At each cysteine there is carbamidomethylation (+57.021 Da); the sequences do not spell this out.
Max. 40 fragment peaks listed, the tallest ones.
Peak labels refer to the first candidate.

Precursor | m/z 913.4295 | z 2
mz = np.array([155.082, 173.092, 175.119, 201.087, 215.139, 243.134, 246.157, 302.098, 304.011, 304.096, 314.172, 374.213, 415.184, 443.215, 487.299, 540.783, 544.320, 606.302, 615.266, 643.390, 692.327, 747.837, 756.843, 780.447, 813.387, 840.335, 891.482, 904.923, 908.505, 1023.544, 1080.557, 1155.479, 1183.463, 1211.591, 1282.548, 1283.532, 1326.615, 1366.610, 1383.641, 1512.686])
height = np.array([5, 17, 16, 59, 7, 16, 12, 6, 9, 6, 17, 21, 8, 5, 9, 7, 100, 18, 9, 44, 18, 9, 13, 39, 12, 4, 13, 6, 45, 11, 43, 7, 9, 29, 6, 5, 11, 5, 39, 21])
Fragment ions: 544.320 y5, 201.087 b2, 908.505 y8, 643.390 y6, 1080.557 y10, 1383.641 y13, 780.447 y7, 1211.591 y11, 1512.686 y14, 374.213 y3, 606.302 y11++, 692.327 y13++, 173.092 a2, 314.172 b3, 175.119 y1, 243.134 internal EI, 891.482 y8-NH3, 756.843 y14++, 246.157 y2, 813.387 y15++, 1023.544 y9, 1326.615 y12, 747.837 y14-H2O++, 1183.463 b11, 615.266 b6, 487.299 y4, 415.184 internal IEGD, 215.139 internal EI-CO, 1155.479 a11, 540.783 y10++, 304.096 internal GDM, 904.923 precursor-NH3++, 1282.548 b12, 302.098 internal EGD, 443.215 b4, 1366.610 y13-NH3
ID: AEIEGDMGDQHVGLQAR (confidence 0.99)
PTMs: none; Molecular formula: C74H120N24O28S; Mass error: +1.1 ppm; Share of listed intensity explained: 97%; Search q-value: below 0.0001; From protein: Protein RecA (recA, A0AAI8ML62); Taxon: Helicobacter cinaedi; Measured neutral mass: 1824.844 Da

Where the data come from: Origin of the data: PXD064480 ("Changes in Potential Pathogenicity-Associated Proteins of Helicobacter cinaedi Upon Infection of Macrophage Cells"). The sample comes from Helicobacter cinaedi CCUG 18818 = ATCC BAA-847. Sample details: strain: ATCC BAA-847. Protease: trypsin. Data acquired on Q Exactive HF.